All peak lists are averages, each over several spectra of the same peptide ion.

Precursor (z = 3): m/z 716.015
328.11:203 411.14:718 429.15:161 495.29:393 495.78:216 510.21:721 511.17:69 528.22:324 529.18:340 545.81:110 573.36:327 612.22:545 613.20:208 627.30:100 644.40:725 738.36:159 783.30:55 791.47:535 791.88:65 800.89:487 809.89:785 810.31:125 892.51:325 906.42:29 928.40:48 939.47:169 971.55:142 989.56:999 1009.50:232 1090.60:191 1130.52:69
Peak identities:
989.56	y9
809.89	y15++
644.40	y6
510.21	b5-H2O
411.14	b4-H2O
791.47	y7
800.89	y15-H2O++
495.29	y9++
529.18	internal PDDSN
573.36	y5
892.51	y8
528.22	b5
495.78	y9++ 13C
328.11	b3
1090.60	y10
429.15	b4
971.55	y9-H2O
545.81	y10++
Match: DDPTVPDDSNTPTFASVVLR
Certainty: probable, 90%
PTMs: none
Share of listed intensity explained: 80%
Cleavages seen: 9 of 19
Stretches of unproven order: D1-P3, P6-N10, S16-R20

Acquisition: Sample origin: Zea mays. MS2 fragmentation method: CID.